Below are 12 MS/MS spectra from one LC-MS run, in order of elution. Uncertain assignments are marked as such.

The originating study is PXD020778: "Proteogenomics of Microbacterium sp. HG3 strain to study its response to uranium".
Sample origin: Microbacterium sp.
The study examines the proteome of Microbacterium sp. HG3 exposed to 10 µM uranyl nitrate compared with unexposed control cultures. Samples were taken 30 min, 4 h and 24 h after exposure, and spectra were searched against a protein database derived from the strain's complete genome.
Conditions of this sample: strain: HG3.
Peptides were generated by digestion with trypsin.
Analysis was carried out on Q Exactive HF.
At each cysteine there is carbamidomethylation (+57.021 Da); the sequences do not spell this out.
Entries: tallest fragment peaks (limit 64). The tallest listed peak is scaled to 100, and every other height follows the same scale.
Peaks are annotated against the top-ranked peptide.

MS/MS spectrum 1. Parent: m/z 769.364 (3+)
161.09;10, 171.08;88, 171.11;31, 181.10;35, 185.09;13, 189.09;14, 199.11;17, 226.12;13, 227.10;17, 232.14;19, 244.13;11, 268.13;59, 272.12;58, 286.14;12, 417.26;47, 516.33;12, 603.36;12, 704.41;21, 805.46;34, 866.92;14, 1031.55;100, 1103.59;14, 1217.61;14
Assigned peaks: 1031.55 -> y10; 171.08 -> b2-H2O; 268.13 -> int(PTS-H2O); 272.12 -> b3-H2O; 417.26 -> y4; 181.10 -> int(TP-H2O); 805.46 -> y8; 171.11 -> int(TP-CO); 704.41 -> y7; 232.14 -> y2; 227.10 -> int(PE); 199.11 -> int(TP); 1217.61 -> y12; 189.09 -> b2; 226.12 -> int(SVG-H2O); 185.09 -> int(SP); 286.14 -> int(PTS); 516.33 -> y5; 603.36 -> y6; 244.13 -> int(SVG); 161.09 -> a2
ID: STTPTSPSTNDDAPETTSVGKGR, probability 0.90
Bond coverage: 9 of 22
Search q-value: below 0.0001

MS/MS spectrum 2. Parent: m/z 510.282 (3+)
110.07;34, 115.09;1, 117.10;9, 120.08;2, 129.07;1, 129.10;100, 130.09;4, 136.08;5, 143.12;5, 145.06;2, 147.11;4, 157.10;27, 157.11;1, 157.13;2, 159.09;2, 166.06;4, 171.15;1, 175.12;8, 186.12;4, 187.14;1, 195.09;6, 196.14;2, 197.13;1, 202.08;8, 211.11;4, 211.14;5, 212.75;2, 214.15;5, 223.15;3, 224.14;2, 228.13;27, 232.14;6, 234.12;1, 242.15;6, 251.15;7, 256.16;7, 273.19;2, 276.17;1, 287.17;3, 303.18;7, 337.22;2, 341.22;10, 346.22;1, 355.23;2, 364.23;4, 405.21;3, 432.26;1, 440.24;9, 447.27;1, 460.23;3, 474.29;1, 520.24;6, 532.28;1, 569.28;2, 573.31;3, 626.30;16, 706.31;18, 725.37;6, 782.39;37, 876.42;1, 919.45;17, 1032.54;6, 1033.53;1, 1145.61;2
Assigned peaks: 129.10 -> a2; 782.39 -> y8; 110.07 -> Imm-H; 228.13 -> int(VQ); 157.10 -> b2; 919.45 -> y9; 626.30 -> y6; 341.22 -> int(VQL); 440.24 -> y4; 175.12 -> y1; 303.18 -> y3; 251.15 -> int(LH); 256.16 -> b3; 232.14 -> y2; 242.15 -> int(QL); 725.37 -> y7; 195.09 -> int(HG); 1032.54 -> y10; 214.15 -> int(QL-CO); 364.23 -> int(LLH); 460.23 -> y9++; 573.31 -> y11++; 223.15 -> int(LH-CO); 355.23 -> int(QLL); 1145.61 -> y11; 569.28 -> y5; 129.07 -> int(AG)
ID: GVVQLLHGVGEHAGR, probability 0.99
Bond coverage: 13 of 14
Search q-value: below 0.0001
Likely interfering peptide: SGGLWDETR, charge 2, m/z 510.74; its peaks: 145.06 -> b2; 202.08 -> b3; 276.17 -> y2; 405.21 -> y3; 520.24 -> y4; 706.31 -> y5; 876.42 -> y7

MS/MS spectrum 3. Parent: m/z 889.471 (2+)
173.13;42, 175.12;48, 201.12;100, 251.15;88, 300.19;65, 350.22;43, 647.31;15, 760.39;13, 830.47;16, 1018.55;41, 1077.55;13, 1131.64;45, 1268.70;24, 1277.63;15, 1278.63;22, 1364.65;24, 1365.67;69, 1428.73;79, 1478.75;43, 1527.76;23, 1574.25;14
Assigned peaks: 201.12 -> int(LS); 251.15 -> b2; 1428.73 -> y13; 175.12 -> y1; 1131.64 -> y11; 350.22 -> b3; 173.13 -> int(LS-CO); 1018.55 -> y10; 1268.70 -> y12; 830.47 -> y8; 647.31 -> b5; 760.39 -> b6
ID: LHVCHLSTAGSVDIIR, probability 0.90
Bond coverage: 7 of 15
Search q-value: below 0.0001

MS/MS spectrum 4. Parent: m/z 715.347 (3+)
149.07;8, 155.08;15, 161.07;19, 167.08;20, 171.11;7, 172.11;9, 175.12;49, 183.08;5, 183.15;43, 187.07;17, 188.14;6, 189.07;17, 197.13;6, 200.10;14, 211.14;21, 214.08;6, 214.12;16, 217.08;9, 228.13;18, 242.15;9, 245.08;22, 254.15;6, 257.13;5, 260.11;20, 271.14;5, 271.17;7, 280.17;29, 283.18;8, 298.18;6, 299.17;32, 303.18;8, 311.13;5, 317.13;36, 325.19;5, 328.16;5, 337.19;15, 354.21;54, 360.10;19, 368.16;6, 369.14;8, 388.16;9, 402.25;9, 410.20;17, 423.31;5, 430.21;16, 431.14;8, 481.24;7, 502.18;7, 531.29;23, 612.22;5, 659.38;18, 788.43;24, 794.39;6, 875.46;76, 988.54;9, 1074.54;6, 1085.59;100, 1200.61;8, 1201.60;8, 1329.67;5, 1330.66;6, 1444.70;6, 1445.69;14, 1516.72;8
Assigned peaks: 1085.59 -> y9; 875.46 -> y7; 175.12 -> y1; 317.13 -> int(GMQ); 299.17 -> b4; 280.17 -> int(PIS-H2O); 788.43 -> y6; 531.29 -> y4; 360.10 -> int(DED); 228.13 -> int(GLG); 659.38 -> y5; 430.21 -> b5; 242.15 -> b3; 988.54 -> y8; 388.16 -> int(GMQA); 303.18 -> y2; 431.14 -> int(ADED); 1200.61 -> y10; 271.17 -> a4; 298.18 -> int(PIS); 1444.70 -> y12; 1330.66 -> y11 13C; 1329.67 -> y11; 271.14 -> int(QAA)
ID: AGLGMQAADEDPISEKEVQR, probability 0.99
Bond coverage: 14 of 19
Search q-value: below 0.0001

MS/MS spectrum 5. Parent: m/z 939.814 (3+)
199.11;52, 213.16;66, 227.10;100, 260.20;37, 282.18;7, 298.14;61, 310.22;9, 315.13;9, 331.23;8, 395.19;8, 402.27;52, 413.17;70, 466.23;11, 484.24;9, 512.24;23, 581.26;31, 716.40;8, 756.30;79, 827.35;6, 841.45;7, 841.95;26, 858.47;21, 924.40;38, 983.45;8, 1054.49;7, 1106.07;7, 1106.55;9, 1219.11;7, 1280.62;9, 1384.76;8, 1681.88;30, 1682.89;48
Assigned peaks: 413.17 -> int(PEAD); 213.16 -> b2; 298.14 -> int(APE); 402.27 -> y4; 1682.89 -> y17 13C; 260.20 -> y2; 581.26 -> int(PAPEAD); 1681.88 -> y17; 512.24 -> int(PEADV); 858.47 -> y9; 466.23 -> int(PAPEA); 310.22 -> b3; 315.13 -> int(AQD); 395.19 -> int(PAPE); 716.40 -> y7; 331.23 -> y3; 841.45 -> y17++; 1219.11 -> y24++; 1106.07 -> y22++; 282.18 -> int(LPA)
ID: LVPAPEADVEDPSLPARSDAAAQDAAIK, probability 0.90
Bond coverage: 10 of 27
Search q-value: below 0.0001

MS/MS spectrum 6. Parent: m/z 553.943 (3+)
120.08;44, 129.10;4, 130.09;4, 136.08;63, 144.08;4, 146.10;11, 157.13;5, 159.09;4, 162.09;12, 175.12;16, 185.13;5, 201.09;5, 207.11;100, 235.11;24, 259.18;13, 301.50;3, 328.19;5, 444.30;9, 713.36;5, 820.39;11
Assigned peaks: 207.11 -> a2; 136.08 -> Imm-Y; 120.08 -> Imm-F; 235.11 -> b2; 175.12 -> y1; 444.30 -> y3; 201.09 -> int(AE); 713.36 -> y12++
ID: SFYAEAFDLGDRLR, probability 0.60

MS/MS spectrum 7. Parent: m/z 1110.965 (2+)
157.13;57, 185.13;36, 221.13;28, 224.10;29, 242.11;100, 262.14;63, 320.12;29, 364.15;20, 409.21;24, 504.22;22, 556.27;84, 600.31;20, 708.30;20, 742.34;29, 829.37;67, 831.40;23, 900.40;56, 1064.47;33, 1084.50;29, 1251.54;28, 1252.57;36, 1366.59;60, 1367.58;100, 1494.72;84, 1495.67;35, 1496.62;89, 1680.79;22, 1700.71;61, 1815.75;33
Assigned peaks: 1367.58 -> y12 13C; 242.11 -> b3-H2O; 556.27 -> y4; 829.37 -> y7; 262.14 -> y2; 1366.59 -> y12; 900.40 -> y8; 742.34 -> y6; 320.12 -> int(FDG); 1251.54 -> y11; 409.21 -> y3; 504.22 -> b5-H2O; 364.15 -> int(TFD); 708.30 -> b7-H2O
ID: GTTFDGFEDSTYASGEFFDK, probability 0.90
Bond coverage: 8 of 19
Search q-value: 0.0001

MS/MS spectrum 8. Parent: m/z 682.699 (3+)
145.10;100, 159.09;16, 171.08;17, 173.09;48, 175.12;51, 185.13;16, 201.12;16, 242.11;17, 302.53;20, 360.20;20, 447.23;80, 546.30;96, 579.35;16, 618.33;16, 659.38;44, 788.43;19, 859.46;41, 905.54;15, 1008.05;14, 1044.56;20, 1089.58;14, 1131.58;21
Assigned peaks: 546.30 -> y6; 447.23 -> y5; 175.12 -> y1; 659.38 -> y7; 859.46 -> y9; 1131.58 -> y13; 360.20 -> y4; 788.43 -> y8; 242.11 -> b3-H2O; 171.08 -> b2-H2O; 185.13 -> int(AL); 201.12 -> int(LS)
ID: TSALSSALALSGGAAEIVSAGGR, probability 0.90
Bond coverage: 8 of 22
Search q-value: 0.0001

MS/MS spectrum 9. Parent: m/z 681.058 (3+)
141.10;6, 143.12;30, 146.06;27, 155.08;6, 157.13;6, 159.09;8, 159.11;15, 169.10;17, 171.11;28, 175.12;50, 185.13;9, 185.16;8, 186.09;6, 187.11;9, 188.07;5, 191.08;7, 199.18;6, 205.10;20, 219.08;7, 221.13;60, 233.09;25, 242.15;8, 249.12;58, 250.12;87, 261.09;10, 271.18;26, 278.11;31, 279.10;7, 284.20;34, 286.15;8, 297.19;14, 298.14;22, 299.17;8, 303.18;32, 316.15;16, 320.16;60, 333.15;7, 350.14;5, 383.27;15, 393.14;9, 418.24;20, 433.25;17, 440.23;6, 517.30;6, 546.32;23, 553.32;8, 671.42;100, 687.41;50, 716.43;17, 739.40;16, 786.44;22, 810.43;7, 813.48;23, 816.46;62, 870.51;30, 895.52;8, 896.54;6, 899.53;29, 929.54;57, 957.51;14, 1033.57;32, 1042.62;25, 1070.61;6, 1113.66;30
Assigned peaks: 284.20 -> b3; 1033.57 -> y10; 870.51 -> y9; 143.12 -> a2; 171.11 -> b2; 813.48 -> y8; 546.32 -> y5; 716.43 -> y7; 383.27 -> b4; 895.52 -> b9
ID: VALVLGDNLLYGPGLGTQLK, probability 0.90
Bond coverage: 9 of 19
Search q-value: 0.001
Likely interfering peptide: TFALLEGLVATAR, charge 2, m/z 681.39; its peaks: 175.12 -> y1; 249.12 -> b2; 320.16 -> b3; 418.24 -> y4; 433.25 -> b4; 687.41 -> y7; 816.46 -> y8; 929.54 -> y9; 1113.66 -> y11

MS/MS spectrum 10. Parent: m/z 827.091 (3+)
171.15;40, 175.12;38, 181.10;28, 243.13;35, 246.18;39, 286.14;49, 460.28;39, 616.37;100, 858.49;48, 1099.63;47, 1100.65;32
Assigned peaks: 616.37 -> y6; 858.49 -> y8; 1099.63 -> y11; 171.15 -> a2; 460.28 -> y4; 246.18 -> y2; 243.13 -> int(LE)
ID: VVM[+15.9949]TGAMTPTEVM[+15.9949]GALELGVDVVK, probability 0.25 or VVMTGAM[+15.9949]TPTEVM[+15.9949]GALELGVDVVK, probability 0.20 or VVM[+15.9949]TGAM[+15.9949]TPTEVMGALELGVDVVK, probability 0.15
These differ only in where the modification sits.

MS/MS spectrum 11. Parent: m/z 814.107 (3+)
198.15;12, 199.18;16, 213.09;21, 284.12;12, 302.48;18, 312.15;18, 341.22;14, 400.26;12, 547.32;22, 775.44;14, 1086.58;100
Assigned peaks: 1086.58 -> y10; 547.32 -> y5; 213.09 -> int(PD); 312.15 -> int(PDV); 199.18 -> a2; 775.44 -> y7; 341.22 -> b3; 400.26 -> y4
ID: ILNVADVSGDLGSLPDVEVFGPVK, probability 0.30 or ILNVADVSGDIGSLPDVEVFGPVK, probability 0.30
The sequence fits with Ile and with Leu.

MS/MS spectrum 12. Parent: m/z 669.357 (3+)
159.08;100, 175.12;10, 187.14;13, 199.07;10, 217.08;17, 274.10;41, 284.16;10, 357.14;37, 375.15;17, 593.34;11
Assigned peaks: 159.08 -> b2; 274.10 -> b3; 357.14 -> b4-H2O; 217.08 -> int(DT); 375.15 -> b4; 593.34 -> y5; 199.07 -> int(DT-H2O); 175.12 -> y1
ID: SADTIVDALERELTFLGR, probability 0.90
Bond coverage: 5 of 17
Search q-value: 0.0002